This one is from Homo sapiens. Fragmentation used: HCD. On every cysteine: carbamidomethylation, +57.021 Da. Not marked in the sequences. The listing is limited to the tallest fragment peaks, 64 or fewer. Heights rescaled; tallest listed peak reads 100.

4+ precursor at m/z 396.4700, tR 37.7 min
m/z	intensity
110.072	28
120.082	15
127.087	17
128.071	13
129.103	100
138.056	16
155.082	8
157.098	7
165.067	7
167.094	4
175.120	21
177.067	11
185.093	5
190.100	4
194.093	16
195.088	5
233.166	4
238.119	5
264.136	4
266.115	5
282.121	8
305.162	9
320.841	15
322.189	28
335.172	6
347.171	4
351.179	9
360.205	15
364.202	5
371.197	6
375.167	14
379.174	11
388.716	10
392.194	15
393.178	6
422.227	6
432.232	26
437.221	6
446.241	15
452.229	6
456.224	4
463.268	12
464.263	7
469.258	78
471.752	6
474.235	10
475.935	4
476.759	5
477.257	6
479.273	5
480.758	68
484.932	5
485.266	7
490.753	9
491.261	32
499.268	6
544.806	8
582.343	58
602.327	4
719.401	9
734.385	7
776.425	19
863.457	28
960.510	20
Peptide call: [Carbamyl]-PGPTVKPSGHLFFR
Confidence in the match: 99%
Mods: carbamylation on the N-terminus
Theoretical neutral mass: 1581.8416 Da
Precursor error: +5.9 ppm
Share of listed intensity explained: 57%
Backbone bonds with an ion: 9 of 13
From protein: BRO1 domain-containing protein BROX (BROX, Q5VW32)
Residues: 297-310
Species: Homo sapiens
Residues whose order the peaks leave open: P1-V5
Assignments:
110.072  Imm-H
120.082  Imm-F
127.087  internal GP-CO
155.082  internal GP
157.098  internal PS-CO
167.094  internal GH-CO
175.120  y1
185.093  internal PS
195.088  internal GH
282.121  internal SGH
305.162  y2-NH3
320.841  y8+++
322.189  y2
360.205  y5++
379.174  internal PSGH
388.716  y6++
432.232  y7++
452.229  y3-NH3
469.258  y3
471.752  y8-H2O++
480.758  y8++
544.806  y9++
582.343  y4
719.401  y5
776.425  y6
863.457  y7
960.510  y8